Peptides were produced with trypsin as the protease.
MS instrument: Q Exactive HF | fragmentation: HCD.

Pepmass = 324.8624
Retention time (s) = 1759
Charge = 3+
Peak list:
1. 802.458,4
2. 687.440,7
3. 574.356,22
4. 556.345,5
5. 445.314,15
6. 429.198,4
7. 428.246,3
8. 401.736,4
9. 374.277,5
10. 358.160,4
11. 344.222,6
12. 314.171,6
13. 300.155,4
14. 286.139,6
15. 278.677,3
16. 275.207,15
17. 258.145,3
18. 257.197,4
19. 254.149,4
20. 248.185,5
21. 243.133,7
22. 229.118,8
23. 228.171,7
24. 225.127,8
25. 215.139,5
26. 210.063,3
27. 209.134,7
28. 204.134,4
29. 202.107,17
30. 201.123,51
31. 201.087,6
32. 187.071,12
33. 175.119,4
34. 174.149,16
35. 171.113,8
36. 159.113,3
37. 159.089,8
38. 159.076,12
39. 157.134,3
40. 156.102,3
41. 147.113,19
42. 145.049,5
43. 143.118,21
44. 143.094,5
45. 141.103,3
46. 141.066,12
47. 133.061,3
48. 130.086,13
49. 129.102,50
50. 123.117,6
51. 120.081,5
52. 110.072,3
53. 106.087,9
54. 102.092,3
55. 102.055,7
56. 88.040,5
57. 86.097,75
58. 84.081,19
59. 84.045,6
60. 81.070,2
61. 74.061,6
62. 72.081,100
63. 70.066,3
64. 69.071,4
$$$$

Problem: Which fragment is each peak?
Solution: 72.081 Imm-V; 74.061 y1^2; 84.045 Imm-E-H2O; 84.081 Imm-K-NH3; 86.097 Imm-L/I; 88.040 Imm-D; 102.055 Imm-E; 129.102 y1-H2O; 130.086 y1-NH3; 143.118 a2; 147.113 y1; 159.076 AD-CO internal; 171.113 b2; 187.071 AD internal; 201.087 EA internal; 201.123 DI-CO internal; 215.139 IE-CO internal; 228.171 VK internal; 229.118 DI internal; 243.133 IE internal; 257.197 y2-H2O; 258.145 a3; 275.207 y2; 278.677 y5-H2O^2; 286.139 b3; 300.155 ADI internal; 314.171 IEA internal; 344.222 y6^2; 358.160 DIE internal; 374.277 y3; 401.736 y7^2; 428.246 y8-H2O^2; 429.198 ADIE internal; 445.314 y4; 556.345 y5-H2O; 574.356 y5; 687.440 y6; 802.458 y7

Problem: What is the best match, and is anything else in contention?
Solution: VADIEAVKK, probability 99%

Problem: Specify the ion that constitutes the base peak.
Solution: At m/z 72.081: Imm-V, corresponding to the immonium ion of valine.

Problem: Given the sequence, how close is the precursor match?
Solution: Since the calculated m/z is 324.8623, the error works out to +0.2 ppm.

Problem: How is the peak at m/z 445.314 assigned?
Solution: The signal at m/z 445.314 corresponds to y4, namely the last 4 residues (AVKK), charge 1+.